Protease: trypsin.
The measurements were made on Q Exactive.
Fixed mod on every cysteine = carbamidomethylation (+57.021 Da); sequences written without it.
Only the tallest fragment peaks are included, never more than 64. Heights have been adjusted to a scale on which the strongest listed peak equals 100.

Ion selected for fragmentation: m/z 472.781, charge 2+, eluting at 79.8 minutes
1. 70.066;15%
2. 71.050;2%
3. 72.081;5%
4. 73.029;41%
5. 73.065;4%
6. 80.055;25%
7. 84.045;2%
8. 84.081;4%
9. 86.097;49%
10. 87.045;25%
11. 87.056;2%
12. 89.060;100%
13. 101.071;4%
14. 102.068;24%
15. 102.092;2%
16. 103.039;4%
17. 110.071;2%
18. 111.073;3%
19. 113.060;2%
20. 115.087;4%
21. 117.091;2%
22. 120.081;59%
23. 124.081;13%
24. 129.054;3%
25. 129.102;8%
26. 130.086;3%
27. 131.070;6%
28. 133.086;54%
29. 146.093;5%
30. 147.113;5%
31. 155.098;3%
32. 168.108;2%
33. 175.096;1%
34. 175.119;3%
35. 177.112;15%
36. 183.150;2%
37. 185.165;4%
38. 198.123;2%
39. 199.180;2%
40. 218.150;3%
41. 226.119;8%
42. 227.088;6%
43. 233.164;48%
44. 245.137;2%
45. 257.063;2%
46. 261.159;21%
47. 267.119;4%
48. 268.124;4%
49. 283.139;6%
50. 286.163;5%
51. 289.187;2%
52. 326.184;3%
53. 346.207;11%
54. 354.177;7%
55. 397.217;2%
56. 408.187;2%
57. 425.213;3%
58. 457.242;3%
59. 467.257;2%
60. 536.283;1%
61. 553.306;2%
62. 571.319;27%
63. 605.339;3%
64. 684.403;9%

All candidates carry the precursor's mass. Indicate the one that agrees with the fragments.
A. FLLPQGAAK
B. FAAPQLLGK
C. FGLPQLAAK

A, i.e. FLLPQGAAK. Tally of matched b and y ions: 8 for A, 1 for B and 3 for C.

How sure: secure, 99%
Interpreted peaks:
F immonium 120.081
L/I immonium 86.097
a2 233.164
y6 571.319
b2 261.159
P immonium 70.066
y4 346.207
y7 684.403
y1-H2O 129.102
int. PQGA 354.177
int. PQG 283.139
y1 147.113
y6^2 286.163
K-NH3 immonium 84.081
Q immonium 101.071
y2 218.150
y5-NH3 457.242
int. PQGAA 425.213
y1-NH3 130.086
Q-NH3 immonium 84.045
y3 289.187